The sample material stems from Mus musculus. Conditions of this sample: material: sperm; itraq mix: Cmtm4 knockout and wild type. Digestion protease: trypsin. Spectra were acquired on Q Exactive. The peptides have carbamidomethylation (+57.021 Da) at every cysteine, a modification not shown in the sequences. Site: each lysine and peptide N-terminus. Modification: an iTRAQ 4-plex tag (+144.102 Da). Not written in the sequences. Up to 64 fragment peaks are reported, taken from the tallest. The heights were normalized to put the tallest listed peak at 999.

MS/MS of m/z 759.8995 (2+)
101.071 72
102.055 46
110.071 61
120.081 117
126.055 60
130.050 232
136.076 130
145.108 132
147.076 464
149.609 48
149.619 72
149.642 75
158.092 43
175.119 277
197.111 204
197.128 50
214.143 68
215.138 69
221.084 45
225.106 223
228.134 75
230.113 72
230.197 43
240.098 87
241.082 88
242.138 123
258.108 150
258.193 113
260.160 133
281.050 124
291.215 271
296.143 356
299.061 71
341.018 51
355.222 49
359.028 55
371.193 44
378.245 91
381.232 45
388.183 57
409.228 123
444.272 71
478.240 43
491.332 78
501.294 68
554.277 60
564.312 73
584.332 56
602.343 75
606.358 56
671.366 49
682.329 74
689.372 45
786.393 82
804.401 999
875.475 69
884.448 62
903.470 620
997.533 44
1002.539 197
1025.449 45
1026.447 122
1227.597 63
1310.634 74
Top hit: LWGTSDVVQEIQ (confidence 99%)
Modifications: only the fixed ones; Elemental formula: C65[13C]3H107N16[15N]O22; Error: -0.2 ppm; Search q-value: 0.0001; From protein: Solute carrier family 2, facilitated glucose transporter member 3 (Slc2a3, P32037); Position in protein: 229-240
Ions assigned:
y1 147.076
y2 260.160
b1 258.193
b2 444.272
b3 501.294
b4 602.343
b5 689.372
b6 804.401
b7 903.470
b8 1002.539
y1-NH3 130.050
y3-H2O 371.193
b4-H2O 584.332
b5-H2O 671.366
b6-H2O 786.393
a1 230.197
a7 875.475
internal-VQ 228.134
internal-QE-CO 230.113
internal-QE-H2O 240.098
internal-QE 258.108
Imm-Q 101.071
Imm-E 102.055
intact tag 145.108